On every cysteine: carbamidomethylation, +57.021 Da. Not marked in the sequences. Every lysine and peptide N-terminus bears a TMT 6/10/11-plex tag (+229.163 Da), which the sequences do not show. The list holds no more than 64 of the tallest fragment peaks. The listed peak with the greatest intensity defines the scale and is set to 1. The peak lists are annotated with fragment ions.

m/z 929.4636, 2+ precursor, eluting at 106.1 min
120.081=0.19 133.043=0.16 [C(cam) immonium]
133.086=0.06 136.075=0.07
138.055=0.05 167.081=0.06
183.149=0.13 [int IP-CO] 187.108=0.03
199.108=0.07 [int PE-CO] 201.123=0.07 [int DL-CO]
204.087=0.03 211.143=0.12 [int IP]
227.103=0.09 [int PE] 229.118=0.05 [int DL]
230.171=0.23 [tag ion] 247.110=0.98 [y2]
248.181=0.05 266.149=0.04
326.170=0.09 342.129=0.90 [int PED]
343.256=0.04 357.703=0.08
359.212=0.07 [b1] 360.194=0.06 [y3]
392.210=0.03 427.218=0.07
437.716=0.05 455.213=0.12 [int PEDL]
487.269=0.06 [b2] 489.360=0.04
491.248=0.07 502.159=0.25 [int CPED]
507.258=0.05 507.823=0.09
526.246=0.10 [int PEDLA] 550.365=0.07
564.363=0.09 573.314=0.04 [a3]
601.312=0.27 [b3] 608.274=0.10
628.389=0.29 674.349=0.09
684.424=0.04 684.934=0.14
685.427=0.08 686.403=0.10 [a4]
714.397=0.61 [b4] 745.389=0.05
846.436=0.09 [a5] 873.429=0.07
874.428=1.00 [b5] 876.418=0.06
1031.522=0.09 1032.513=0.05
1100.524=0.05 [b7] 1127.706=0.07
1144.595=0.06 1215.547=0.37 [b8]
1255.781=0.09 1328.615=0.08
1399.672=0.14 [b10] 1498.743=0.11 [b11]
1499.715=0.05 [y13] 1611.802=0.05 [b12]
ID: EQNICPEDLAVIPM 0.90
Mods: only the fixed ones | Molecular formula: C77[13C]4H133N18[15N]O26S2 | Calculated mass: 1856.9215 Da | Error: -4.8 ppm | Share of listed intensity explained: 70% | Bonds covered: 10 of 13 | Order not fixed by the main ion series: P6-E7, L9-A10, P13-M14

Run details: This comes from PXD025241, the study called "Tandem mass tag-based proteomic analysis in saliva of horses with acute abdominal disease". The sample under study is from Equus caballus. Digestion protease: trypsin. Recorded on Q Exactive Plus.